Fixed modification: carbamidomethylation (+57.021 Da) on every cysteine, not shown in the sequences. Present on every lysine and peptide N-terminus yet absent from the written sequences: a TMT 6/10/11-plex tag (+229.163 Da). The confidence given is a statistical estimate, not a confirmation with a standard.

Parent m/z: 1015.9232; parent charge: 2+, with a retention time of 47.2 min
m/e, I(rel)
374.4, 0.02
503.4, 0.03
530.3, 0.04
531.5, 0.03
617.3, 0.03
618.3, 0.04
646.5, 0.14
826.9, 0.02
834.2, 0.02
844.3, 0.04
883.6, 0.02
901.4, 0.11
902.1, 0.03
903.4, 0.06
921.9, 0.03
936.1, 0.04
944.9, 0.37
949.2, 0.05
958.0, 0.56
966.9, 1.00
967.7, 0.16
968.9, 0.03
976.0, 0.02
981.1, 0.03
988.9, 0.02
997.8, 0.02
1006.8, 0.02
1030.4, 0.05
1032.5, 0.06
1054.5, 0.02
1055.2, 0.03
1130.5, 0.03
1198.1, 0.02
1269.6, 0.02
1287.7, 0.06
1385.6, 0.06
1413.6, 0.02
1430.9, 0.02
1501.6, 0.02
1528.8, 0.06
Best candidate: TEADSTS(ph)EGPEDEAQR
Conf.: 75%
Could also be: TEADS(ph)TSEGPEDEAQR (confidence 15%); TEADST(ph)SEGPEDEAQR (confidence 5%)
Peak assignments, taking the likeliest candidate:
374.4	y3
646.5	b4
844.3	y7
883.6	y8-H2O
901.4	y8
903.4	b7-H3PO4
966.9	precursor-H3PO4^2
1030.4	y9
1032.5	b8-H3PO4
1130.5	b8
1287.7	y12-H3PO4
1413.6	b11
1430.9	b12-H3PO4
1528.8	b12

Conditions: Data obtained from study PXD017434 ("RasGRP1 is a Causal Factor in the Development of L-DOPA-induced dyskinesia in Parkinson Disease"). Sample source (organism): Mus musculus. Sample conditions: material: striatum; treatment: L-DOPA; extract: phosphopeptide enrichment (Fe-NTA). Proteins were digested with trypsin. Mass spectrometer: Orbitrap Fusion. Fragmentation method: CID. Fragment m/z values are accurate only to about 0.5.